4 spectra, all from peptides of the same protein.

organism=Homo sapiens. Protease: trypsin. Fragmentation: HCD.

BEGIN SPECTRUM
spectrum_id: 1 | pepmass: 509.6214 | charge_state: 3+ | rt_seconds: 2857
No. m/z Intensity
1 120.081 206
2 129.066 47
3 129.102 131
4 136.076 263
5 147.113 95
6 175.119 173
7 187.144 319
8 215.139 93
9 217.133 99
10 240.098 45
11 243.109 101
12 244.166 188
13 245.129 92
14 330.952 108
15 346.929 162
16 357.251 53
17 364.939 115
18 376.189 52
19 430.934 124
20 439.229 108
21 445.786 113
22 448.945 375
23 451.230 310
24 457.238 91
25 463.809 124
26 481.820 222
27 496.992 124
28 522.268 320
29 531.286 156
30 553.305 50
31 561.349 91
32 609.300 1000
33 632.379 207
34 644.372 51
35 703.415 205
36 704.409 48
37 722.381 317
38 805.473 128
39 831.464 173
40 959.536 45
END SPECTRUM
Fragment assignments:
175.119,y1 +R
451.230,y3 +FE
522.268,y4 +A
609.300,y5 +S
722.381,y6 +L
561.349,b4
805.473,b6 +PF
217.133,internal PF-CO
245.129,internal PF
120.081,imm(F)
136.076,imm(Y)
Best hit: YKRLPFLSAFER
Conf.: high, 99%
Competing matches: -

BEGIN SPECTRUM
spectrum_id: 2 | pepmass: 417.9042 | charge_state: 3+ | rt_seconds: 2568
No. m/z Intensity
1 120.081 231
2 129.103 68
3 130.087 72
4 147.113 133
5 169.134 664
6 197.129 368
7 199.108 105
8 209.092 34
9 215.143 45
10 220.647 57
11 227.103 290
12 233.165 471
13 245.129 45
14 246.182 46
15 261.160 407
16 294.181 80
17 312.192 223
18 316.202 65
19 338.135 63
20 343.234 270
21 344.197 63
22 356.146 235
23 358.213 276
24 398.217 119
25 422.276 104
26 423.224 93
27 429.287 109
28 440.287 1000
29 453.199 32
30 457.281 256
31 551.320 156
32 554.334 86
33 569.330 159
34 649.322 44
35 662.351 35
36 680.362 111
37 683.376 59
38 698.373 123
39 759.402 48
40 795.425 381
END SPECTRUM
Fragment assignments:
147.113,y1 +K
246.182,y2 +V
343.234,y3 +P
440.287,y4 +P
220.647,y4²⁺
569.330,y5 +E
698.373,y6 +E
795.425,y7 +P
398.217,y7²⁺
261.160,b2 +IF
358.213,b3 +P
457.281,b4 +V
554.334,b5 +P
683.376,b6 +E
129.103,y1-H2O
130.087,y1-NH3
422.276,y4-H2O
551.320,y5-H2O
680.362,y6-H2O
233.165,a2
429.287,a4
169.134,internal PV-CO
197.129,internal PV
199.108,internal PE-CO
209.092,internal PE-H2O
227.103,internal PE
245.129,internal FP
294.181,internal PVP
338.135,internal PEE-H2O
344.197,internal FPV
356.146,internal PEE
423.224,internal PVPE
453.199,internal PEEP
649.322,internal PVPEEP
120.081,imm(F)
Best hit: IFPVPEEPPVK
Conf.: high, 99%
Competing matches: -

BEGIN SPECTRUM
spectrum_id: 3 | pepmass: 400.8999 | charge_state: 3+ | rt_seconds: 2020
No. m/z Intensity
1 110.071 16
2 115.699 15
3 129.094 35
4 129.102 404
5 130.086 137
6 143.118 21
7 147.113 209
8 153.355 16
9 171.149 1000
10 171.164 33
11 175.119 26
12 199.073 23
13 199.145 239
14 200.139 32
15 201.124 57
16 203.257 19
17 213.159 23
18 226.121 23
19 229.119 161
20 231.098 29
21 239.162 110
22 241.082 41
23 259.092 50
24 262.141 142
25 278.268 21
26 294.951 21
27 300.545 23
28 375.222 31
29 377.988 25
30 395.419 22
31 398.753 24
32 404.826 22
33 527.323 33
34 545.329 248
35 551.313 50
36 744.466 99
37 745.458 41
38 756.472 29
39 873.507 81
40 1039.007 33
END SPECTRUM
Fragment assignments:
147.113,y1 +K
262.141,y2 +D
375.222,y3 +L
545.329,y5 +GL
744.466,y7 +AK
873.507,y8 +E
551.313,y10²⁺ +VE
199.145,b2 +VV
129.102,y1-H2O
130.086,y1-NH3
527.323,y5-H2O
171.149,a2
200.139,internal AK
201.124,internal VE-CO
229.119,internal VE
231.098,internal EE-CO
241.082,internal EE-H2O
259.092,internal EE
Best hit: VVEEAKGLLDK
Conf.: high, 99%
Competing matches: -

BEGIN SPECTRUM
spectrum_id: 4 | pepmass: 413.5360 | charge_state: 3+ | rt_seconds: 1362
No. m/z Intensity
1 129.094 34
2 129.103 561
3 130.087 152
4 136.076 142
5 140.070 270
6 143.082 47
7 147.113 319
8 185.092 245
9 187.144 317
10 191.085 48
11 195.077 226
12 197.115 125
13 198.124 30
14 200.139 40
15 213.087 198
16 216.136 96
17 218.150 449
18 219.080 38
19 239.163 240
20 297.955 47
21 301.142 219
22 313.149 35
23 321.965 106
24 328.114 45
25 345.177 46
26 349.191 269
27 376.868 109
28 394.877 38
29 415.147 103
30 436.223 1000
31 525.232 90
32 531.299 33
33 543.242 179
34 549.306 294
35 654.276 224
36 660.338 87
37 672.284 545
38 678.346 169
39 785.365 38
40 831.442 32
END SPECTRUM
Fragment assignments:
147.113,y1 +K
218.150,y2 +A
349.191,y3 +M
436.223,y4 +S
549.306,y5 +L
678.346,y6 +E
129.103,y1-H2O
130.087,y1-NH3
200.139,y2-H2O
531.299,y5-H2O
660.338,y6-H2O
213.087,b2-H2O
328.114,b3-H2O
415.147,b4-H2O
543.242,b5-H2O
672.284,b6-H2O
785.365,b7-H2O
191.085,internal SM-CO
198.124,internal SK-H2O
216.136,internal SK
219.080,internal SM
345.177,internal SKE
Best hit: ETDSKELSMAK
Conf.: high, 99%
Competing matches: -

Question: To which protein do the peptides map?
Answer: E3 SUMO-protein ligase ZBED1 (ZBED1, O96006).

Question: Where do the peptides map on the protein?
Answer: ETDSKELSMAK (438-448), YKRLPFLSAFER (479-490), VVEEAKGLLDK (497-507), IFPVPEEPPVK (520-530).

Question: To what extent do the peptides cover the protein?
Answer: Residues covered: 45; residues in the protein: 694; coverage: 6%.